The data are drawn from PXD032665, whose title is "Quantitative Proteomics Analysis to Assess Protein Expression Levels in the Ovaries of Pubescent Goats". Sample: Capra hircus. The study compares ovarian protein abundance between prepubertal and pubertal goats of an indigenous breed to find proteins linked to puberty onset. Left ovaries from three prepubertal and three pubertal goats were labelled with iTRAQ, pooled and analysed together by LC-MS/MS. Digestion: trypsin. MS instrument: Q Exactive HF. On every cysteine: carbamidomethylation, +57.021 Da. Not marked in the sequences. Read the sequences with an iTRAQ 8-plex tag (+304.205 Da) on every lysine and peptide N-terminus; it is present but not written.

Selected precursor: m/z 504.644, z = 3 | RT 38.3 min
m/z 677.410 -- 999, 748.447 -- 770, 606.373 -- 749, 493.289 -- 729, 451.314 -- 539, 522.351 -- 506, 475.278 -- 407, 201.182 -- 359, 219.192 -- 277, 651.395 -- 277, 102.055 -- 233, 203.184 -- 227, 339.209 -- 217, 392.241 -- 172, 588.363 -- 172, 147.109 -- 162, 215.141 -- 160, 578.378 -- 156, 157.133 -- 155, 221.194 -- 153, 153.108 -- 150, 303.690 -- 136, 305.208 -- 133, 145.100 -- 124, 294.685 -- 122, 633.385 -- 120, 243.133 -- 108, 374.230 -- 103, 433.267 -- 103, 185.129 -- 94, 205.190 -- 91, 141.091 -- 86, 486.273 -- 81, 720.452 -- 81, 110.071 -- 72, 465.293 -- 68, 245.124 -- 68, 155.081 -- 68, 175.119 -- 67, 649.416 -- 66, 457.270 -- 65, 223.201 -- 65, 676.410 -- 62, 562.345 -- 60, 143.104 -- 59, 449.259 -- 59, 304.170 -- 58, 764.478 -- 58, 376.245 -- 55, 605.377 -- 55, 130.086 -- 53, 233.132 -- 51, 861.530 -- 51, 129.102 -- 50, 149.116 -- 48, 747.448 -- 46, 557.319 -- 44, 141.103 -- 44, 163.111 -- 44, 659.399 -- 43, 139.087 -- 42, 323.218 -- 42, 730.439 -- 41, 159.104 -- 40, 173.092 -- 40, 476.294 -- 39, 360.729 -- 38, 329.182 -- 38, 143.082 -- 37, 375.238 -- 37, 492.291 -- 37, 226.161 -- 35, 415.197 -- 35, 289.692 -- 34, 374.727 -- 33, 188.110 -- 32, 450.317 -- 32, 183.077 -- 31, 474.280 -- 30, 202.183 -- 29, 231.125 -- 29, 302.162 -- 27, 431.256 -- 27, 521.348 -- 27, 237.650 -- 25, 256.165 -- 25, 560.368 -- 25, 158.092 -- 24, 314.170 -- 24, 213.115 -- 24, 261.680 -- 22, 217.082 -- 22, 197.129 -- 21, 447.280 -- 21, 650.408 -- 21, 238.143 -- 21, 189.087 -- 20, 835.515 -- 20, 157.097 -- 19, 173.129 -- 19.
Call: STIAALEAK
Conf.: 0.99
Elemental formula: C53[13C]14H118N16[15N]2O20 | Theoretical neutral mass: 1510.9180 Da | Precursor neutral mass: 1510.910 Da
Labelled peaks:
y1 +K: 451.314
y1++: 226.161
y2 +A: 522.351
y2++: 261.680
y3 +E: 651.395
y4 +L: 764.478
y5 +A: 835.515
b1 +S: 392.241
b2 +T: 493.289
b3 +I: 606.373
b4 +A: 677.410
b5 +A: 748.447
b6 +L: 861.530
y3-H2O: 633.385
y4-NH3: 747.448
y4-NH3++: 374.230
b2-H2O: 475.278
b3-H2O: 588.363
b4-H2O: 659.399
b5-H2O: 730.439
a2: 465.293
a3: 578.378
a4: 649.416
a5: 720.452
int. AA: 143.082
int. IA-CO: 157.133
int. IA: 185.129
int. LE: 243.133
int. IAA: 256.165
int. ALE: 314.170
imm. E: 102.055
intact tag: 305.208